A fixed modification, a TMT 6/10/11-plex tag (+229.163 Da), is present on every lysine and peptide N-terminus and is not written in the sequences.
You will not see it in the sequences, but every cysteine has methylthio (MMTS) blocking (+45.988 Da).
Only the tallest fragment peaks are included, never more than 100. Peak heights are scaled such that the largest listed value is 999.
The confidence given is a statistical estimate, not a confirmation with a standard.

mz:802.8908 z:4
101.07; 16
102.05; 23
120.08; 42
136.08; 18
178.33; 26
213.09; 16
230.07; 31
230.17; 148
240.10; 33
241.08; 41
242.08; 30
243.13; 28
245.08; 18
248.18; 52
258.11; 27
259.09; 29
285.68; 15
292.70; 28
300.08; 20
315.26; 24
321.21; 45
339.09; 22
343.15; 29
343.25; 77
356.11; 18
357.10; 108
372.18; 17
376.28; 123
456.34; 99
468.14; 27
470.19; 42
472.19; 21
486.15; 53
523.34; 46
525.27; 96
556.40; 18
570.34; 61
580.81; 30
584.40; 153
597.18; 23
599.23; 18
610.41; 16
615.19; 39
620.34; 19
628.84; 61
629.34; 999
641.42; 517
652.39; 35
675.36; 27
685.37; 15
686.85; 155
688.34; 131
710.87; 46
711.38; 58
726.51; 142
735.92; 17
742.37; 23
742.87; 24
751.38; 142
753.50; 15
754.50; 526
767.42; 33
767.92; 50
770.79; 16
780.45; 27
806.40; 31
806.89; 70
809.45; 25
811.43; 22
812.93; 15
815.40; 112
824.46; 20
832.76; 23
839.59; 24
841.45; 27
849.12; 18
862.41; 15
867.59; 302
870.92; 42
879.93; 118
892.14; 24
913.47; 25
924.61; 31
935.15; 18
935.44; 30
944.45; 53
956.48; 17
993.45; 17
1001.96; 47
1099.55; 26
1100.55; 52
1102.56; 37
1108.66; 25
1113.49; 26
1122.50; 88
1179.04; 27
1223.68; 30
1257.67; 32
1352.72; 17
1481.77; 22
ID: LLQGLLGS[Phospho]DDEEQEDPKDYCK [firm]
Mods: phosphorylation on S8
Precursor error: +0.5 ppm
Matched intensity: 76%
Bond coverage: 18 of 20
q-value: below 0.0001
Protein: SRSF protein kinase 3 (Srpk3, Q9Z0G2)
Residues: 42-62
Measured neutral mass: 3207.534 Da
Assigned peaks: 629.34 -> y6 2+; 754.50 -> b5; 641.42 -> b4; 867.59 -> b6; 686.85 -> y7 2+; 584.40 -> b3; 230.17 -> whole tag; 751.38 -> y8 2+; 726.51 -> a5; 688.34 -> y3; 376.28 -> y1; 879.93 -> y10 2+; 815.40 -> y9 2+; 456.34 -> b2; 525.27 -> y2; 1122.50 -> y15-H3PO4 2+; 343.25 -> b1; 806.89 -> y9-NH3 2+; 570.34 -> int(DPK); 944.45 -> y11 2+; 1001.96 -> y12 2+; 470.19 -> int(QEDP); 870.92 -> y10-H2O 2+; 241.08 -> int(EE-H2O); 240.10 -> int(EQ-H2O); 1257.67 -> y6; 924.61 -> b7; 806.40 -> y9-H2O 2+; 580.81 -> y5 2+; 935.44 -> y11-H2O 2+; 1223.68 -> b10-H3PO4; 259.09 -> int(EE); 1179.04 -> y16-H3PO4 2+; 258.11 -> int(EQ); 1108.66 -> b9-H3PO4; 742.87 -> y8-H2O 2+ isotope; 315.26 -> a1; 839.59 -> a6; 742.37 -> y8-H2O 2+; 102.05 -> E immonium; 1481.77 -> b12-H3PO4; 620.34 -> y6-H2O 2+; 136.08 -> Y immonium; 245.08 -> int(DE); 556.40 -> a3; 1352.72 -> b11-H3PO4; 993.45 -> y12-NH3 2+; 213.09 -> int(DP); 101.07 -> Q immonium; 685.37 -> int(DPKD)

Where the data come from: The specimen is from Mus musculus. Conditions of this sample: strain: C57BL/6J; material: quadriceps muscle; extract: TiO2 phosphopeptide enrichment (acetyl-lysine flow-through); sex: male; mixed groups: young, aged, aged + Corylin, pooled reference. The protease used was trypsin. Measured on Orbitrap Fusion Lumos.